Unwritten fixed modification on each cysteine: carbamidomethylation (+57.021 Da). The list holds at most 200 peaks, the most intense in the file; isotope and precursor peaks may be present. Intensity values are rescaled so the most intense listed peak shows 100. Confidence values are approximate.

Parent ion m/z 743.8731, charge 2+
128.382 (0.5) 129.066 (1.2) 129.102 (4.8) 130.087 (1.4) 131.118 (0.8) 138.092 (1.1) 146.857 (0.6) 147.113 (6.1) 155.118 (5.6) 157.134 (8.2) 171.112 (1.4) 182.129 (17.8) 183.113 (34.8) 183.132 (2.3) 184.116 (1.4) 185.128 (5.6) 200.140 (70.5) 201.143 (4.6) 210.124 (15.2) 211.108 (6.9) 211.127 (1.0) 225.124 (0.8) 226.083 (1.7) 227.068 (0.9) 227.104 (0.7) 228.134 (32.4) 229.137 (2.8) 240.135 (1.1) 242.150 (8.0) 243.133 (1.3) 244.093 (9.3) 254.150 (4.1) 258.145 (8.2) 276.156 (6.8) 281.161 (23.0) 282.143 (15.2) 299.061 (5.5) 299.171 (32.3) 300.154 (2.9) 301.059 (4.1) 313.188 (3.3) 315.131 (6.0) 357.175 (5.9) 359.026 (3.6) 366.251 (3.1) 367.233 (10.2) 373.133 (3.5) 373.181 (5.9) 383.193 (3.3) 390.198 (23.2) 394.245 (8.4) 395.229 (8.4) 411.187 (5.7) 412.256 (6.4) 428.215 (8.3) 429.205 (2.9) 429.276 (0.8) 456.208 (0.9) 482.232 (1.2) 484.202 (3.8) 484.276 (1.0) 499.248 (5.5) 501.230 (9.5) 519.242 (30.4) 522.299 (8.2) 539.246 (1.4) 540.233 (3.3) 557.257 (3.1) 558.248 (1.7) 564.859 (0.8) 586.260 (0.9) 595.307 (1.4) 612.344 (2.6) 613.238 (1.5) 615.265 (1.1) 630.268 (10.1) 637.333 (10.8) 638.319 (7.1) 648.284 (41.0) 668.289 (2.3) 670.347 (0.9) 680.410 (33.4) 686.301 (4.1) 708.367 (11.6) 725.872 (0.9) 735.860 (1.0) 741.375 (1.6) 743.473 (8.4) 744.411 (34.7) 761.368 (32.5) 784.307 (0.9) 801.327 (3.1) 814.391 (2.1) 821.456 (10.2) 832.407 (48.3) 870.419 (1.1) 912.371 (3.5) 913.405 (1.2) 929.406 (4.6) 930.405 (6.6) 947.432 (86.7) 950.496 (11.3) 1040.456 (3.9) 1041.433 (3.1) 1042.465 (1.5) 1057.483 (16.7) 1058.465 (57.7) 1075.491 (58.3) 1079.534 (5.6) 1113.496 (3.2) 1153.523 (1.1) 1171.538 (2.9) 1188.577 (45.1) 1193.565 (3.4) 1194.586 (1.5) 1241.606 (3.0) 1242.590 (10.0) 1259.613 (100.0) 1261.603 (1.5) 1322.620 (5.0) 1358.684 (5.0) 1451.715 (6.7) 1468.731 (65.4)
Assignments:
147.113: y1
276.156: y2
390.198: y3
519.242: y4
648.284: y5
761.368: y6
832.407: y7
947.432: y8
1075.491: y9
1188.577: y10
1259.613: y11
1358.684: y12
228.134: b2
299.171: b3
412.256: b4
129.102: y1-H2O
130.087: y1-NH3
258.145: y2-H2O
501.230: y4-H2O
630.268: y5-H2O
814.391: y7-H2O
930.405: y8-NH3
1057.483: y9-H2O
1058.465: y9-NH3
1171.538: y10-NH3
1241.606: y11-H2O
1242.590: y11-NH3
210.124: b2-H2O
211.108: b2-NH3
281.161: b3-H2O
282.143: b3-NH3
394.245: b4-H2O
395.229: b4-NH3
522.299: b5-H2O
637.333: b6-H2O
638.319: b6-NH3
708.367: b7-H2O
821.456: b8-H2O
950.496: b9-H2O
1079.534: b10-H2O
1322.620: b12-H2O
200.140: a2
157.134: AL-CO internal
171.112: VA internal
185.128: AL internal
225.124: LE-H2O internal
242.150: LQ internal
243.133: LE internal
244.093: QD internal
300.154: DAL internal
313.188: ALQ internal
315.131: QDA internal
357.175: LQD internal
373.133: EEN internal
428.215: ALQD internal
201.143: a2+i
211.127: b2-H2O+i
229.137: b2+i
ID: QVALQDALEENEK
Reliability: firm, 99%
Other possibilities: nothing close
Mods: none | Formula: C62H103N17O25 | Monoisotopic mass: 1485.7311 Da | Precursor mass error: +0.4 ppm | Share of listed intensity explained: 74% | Protein match: Geminin (LOC113498846, A0A7E5W2R0) | Residues: 93-105 | Species: Trichoplusia ni | Stretches of unproven order: none

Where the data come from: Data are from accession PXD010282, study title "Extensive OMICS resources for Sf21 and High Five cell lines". The study's record names Spodoptera frugiperda and Trichoplusia ni. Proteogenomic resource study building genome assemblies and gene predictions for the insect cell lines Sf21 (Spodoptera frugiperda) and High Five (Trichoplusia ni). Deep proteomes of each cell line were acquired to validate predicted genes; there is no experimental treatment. The proteins were cleaved with trypsin. The software merged each recognised isotope cluster into one peak at charge 1.